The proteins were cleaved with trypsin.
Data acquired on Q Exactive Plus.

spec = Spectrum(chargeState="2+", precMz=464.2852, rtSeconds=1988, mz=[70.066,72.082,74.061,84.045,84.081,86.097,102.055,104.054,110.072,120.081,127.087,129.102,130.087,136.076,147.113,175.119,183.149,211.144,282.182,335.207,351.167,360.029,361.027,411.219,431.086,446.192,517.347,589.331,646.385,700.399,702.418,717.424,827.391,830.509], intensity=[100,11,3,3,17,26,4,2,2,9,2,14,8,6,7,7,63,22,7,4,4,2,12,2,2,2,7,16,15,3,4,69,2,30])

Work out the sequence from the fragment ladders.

With m/z 464.2852 and charge 2+, the precursor has a neutral mass of 926.556 Da.

y series from the C-terminal end, starting value H2O + H+ (19.018):
y1 147.113: +128.095 = K
y? 517.347: +370.234 = residues left unassigned
y? 646.385: +129.038 = E
y? 717.424: +71.039 = A
y? 830.509: +113.085 = L/I
Spacing between the final y ion and MH+: 97.05 = P

The b series goes from the N-terminus, and its starting value is a proton (1.007):
b2 211.144: +210.137 = a gap that may be L/I + P (this step gives no order)
b3 282.182: +71.038 = A
b4 411.219: +129.037 = E

From these steps alone: PLAE[gap 370.234]K. Any L could be I.

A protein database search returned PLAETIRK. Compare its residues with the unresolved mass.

370.234 Da is TIR, whose residues add up to 370.233.
Its calculated mass is 926.555 Da, and the precursor gives 926.556.

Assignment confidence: 0.99
Ion assignments: 70.066 [imm P], 74.061 [imm T], 84.045 [imm E-H2O], 84.081 [imm K-NH3], 86.097 [imm L/I], 102.055 [imm E], 129.102 [y1-H2O], 130.087 [y1-NH3], 147.113 [y1], 183.149 [a2], 211.144 [b2], 282.182 [b3], 411.219 [b4], 517.347 [y4], 646.385 [y5], 700.399 [y6-NH3], 717.424 [y6], 830.509 [y7]